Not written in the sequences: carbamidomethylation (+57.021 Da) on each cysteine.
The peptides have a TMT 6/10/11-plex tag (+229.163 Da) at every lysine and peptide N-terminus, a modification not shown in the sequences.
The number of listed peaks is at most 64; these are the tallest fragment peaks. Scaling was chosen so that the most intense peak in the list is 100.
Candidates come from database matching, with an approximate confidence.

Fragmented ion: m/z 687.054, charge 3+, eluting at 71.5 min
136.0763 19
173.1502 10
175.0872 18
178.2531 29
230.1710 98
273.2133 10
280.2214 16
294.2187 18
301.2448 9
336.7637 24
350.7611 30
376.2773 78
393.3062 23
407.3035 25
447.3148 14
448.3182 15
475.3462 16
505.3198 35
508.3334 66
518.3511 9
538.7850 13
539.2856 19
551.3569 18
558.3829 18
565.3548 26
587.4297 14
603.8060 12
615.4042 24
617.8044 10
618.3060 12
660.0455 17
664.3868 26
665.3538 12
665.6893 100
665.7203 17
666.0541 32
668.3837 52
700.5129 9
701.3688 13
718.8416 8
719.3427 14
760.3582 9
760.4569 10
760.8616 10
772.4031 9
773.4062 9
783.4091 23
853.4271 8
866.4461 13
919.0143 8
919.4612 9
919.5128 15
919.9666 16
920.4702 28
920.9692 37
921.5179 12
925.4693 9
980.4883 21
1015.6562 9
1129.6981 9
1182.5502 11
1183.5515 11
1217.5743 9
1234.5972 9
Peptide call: KLISDNM[Oxidation]DYEK
Confidence: 0.99
Formula: C82[13C]12H154N17[15N]3O28S
Share of listed intensity explained: 46%
Bonds covered: 9 of 10
From protein: ATP synthase subunit a (atpB, B8FZ40)
Residues: 61-71
Order taken from the database: S4-D5
Peak identities:
ion	m/z
Y immonium	136.08
whole tag	230.17
b(1) 2+	294.22
b(2) 2+	350.76
y(1)	376.28
b(3) 2+	407.30
y(2)	505.32
b(5) 2+	508.33
b(6) 2+	565.35
b(1)	587.43
precursor-CH4SO 3+	665.72
precursor-CH4SO 3+ isotope	666.05
y(3)	668.38
b(2)	700.51
y(4)	783.41
y(5)-CH4SO	866.45
y(6)-CH4SO	980.49
b(5)	1015.66
b(6)	1129.70
y(8)-CH4SO	1182.55
y(8)-CH4SO isotope	1183.55

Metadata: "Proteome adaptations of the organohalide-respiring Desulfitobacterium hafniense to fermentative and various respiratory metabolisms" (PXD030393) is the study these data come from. The sample material stems from Desulfitobacterium hafniense DCB-2. The sample: strain: DCB-2; material: cells; extract: OFF-Gel peptide fraction; fraction: 02. Protease for the digest: trypsin. For these measurements the instrument was Orbitrap Fusion Lumos and fragmentation was done by HCD.